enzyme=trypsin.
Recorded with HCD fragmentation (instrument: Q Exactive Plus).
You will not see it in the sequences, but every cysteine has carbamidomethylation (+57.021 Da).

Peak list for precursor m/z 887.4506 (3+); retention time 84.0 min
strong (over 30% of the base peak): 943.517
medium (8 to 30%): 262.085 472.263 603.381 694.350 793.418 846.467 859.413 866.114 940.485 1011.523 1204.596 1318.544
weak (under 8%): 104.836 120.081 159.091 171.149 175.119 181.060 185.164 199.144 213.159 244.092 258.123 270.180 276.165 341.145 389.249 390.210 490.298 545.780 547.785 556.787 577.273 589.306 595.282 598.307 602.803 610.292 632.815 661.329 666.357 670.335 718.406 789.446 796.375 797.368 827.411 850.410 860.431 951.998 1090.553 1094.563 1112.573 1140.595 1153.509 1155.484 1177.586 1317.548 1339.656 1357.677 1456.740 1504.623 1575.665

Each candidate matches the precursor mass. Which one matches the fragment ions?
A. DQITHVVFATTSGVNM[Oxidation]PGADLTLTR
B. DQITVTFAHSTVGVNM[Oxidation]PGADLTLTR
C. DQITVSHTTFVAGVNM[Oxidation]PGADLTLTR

A, namely DQITHVVFATTSGVNM[Oxidation]PGADLTLTR. The counts of b and y ions that match are 25 for A, 18 for B and 19 for C.

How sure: 0.99
Fragment annotation: 175.119 is y1; 276.165 is y2; 389.249 is y3; 490.298 is y4; 603.381 is y5; 718.406 is y6; 789.446 is y7; 846.467 is y8; 943.517 is y9; 472.263 is y9 2+; 1090.553 is y10; 545.780 is y10 2+; 1204.596 is y11; 602.803 is y11 2+; 244.092 is b2; 595.282 is b5; 694.350 is b6; 793.418 is b7; 940.485 is b8; 1011.523 is b9; 1112.573 is b10; 556.787 is b10 2+; 1357.677 is b13; 1456.740 is b14; 859.413 is b16 2+; 1140.595 is y11-CH4SO; 577.273 is b5-H2O; 1094.563 is b10-H2O; 547.785 is b10-H2O 2+; 598.307 is b11-H2O 2+; 1339.656 is b13-H2O; 670.335 is b13-H2O 2+; 850.410 is b16-H2O 2+; 666.357 is a6; 866.114 is precursor-CH4SO 3+; 262.085 is int. NM[Oxidation]; 341.145 is int. PGAD; 120.081 is Imm-F
Apparently also in the isolation window: VVAWYDNEWGYSQR (2+), giving 199.144 is b2; 270.180 is b3; 390.210 is y3; 610.292 is y5; 796.375 is y6; 1317.548 is y10